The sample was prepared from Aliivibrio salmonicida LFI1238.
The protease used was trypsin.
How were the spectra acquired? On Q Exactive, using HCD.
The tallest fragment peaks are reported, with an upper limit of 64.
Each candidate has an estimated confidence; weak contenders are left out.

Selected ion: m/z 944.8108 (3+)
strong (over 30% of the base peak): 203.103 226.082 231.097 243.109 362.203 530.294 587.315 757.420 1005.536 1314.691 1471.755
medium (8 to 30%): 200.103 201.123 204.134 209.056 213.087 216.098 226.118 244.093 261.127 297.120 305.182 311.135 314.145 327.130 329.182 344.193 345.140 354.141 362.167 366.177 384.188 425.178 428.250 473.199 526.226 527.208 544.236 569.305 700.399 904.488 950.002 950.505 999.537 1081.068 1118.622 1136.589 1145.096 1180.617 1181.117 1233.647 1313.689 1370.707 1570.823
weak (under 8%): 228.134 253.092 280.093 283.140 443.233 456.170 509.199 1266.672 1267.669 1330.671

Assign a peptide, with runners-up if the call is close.
TENQAQYVTNIVTHDITFGIGPAGTGK (prob. 0.99)

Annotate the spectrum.
204.134 y2 | 305.182 y3 | 362.203 y4 | 530.294 y6 | 587.315 y7 | 700.399 y8 | 757.420 y9 | 904.488 y10 | 1005.536 y11 | 1118.622 y12 | 1233.647 y13 | 1370.707 y14 | 1471.755 y15 | 1570.823 y16 | 950.002 y19++ | 999.537 y20++ | 1081.068 y21++ | 1145.096 y22++ | 1180.617 y23++ | 231.097 b2 | 345.140 b3 | 473.199 b4 | 544.236 b5 | 344.193 y4-H2O | 569.305 y7-H2O | 1136.589 y22-NH3++ | 213.087 b2-H2O | 327.130 b3-H2O | 456.170 b4-NH3 | 526.226 b5-H2O | 527.208 b5-NH3 | 203.103 a2 | 200.103 int. QA | 201.123 int. VT | 216.098 int. TN | 226.082 int. EN-H2O | 226.118 int. GPA | 228.134 int. NI | 243.109 int. NQ | 244.093 int. EN | 253.092 int. HD | 283.140 int. GPAG | 314.145 int. NQA | 329.182 int. TNI | 354.141 int. THD | 366.177 int. HDI | 384.188 int. PAGTG | 428.250 int. VTNI | 950.505 y19++ isotope | 1181.117 y23++ isotope

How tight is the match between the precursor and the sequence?
The theoretical m/z is 944.8103, which gives an error of +0.6 ppm.

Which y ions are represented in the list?
y2, y3, y4, y6, y7, y8, y9, y10, y11, y12, y13, y14, y15, y16, y19, y20, y21, y22 and y23.

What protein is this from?
PhoH-like protein (VSAL_I0995, B6EIN7), residues 126 to 152.